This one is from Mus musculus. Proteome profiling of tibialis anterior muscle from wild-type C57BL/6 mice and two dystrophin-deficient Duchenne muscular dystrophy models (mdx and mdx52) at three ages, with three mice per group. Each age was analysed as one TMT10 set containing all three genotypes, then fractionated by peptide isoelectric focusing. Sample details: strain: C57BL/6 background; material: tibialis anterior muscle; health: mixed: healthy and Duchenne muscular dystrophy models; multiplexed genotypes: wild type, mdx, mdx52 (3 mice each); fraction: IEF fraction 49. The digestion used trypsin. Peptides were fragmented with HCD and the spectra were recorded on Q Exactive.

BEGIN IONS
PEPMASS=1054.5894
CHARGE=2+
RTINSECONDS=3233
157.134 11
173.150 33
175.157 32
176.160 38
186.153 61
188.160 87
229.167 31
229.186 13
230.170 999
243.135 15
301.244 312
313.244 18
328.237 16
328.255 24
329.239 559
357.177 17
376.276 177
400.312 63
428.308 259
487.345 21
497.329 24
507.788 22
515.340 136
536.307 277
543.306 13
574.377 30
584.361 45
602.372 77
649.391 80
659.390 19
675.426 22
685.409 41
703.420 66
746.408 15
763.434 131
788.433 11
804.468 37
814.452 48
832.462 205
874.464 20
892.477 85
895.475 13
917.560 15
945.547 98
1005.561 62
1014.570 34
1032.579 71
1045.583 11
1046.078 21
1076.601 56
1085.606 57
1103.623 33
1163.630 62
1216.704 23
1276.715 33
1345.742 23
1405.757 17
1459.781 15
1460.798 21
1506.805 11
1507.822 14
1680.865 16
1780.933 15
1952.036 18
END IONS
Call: [TMT6plex]-VVSSTELSALENIC[Carbamidomethyl]K[TMT6plex] (99%)
Mods: a TMT 6/10/11-plex tag on the N-terminus, carbamidomethylation on C14 and a TMT 6/10/11-plex tag on K15; Chemical formula: C85[13C]8H160N20[15N]2O30S; Explained intensity: 89%; Protein: Threonine--tRNA ligase 2, cytoplasmic (Tars3, Q8BLY2); Measured neutral mass: 2107.164 Da
Peak identities: intact tag = 230.170; int. EL = 243.135; a1 = 301.244; b1 = 329.239; int. LEN = 357.177; y1 = 376.276; a2 = 400.312; b2 = 428.308; a3 = 487.345; b3-H2O = 497.329; b3 = 515.340; y2 = 536.307; a4 = 574.377; b4-H2O = 584.361; b4 = 602.372; y3 = 649.391; a5 = 675.426; b5-H2O = 685.409; b5 = 703.420; y4-NH3 = 746.408; y4 = 763.434; a6 = 804.468; b6-H2O = 814.452; b6 = 832.462; y5-H2O = 874.464; y5 = 892.477; b7 = 945.547; y6 = 1005.561; b8-H2O = 1014.570; b8 = 1032.579; prec-H2O²⁺ = 1045.583; prec-NH3²⁺ = 1046.078; y7 = 1076.601; b9-H2O = 1085.606; b9 = 1103.623; y8 = 1163.630; b10 = 1216.704; y9 = 1276.715; b11 = 1345.742; y10 = 1405.757; b12 = 1459.781; y11 = 1506.805; y13 = 1680.865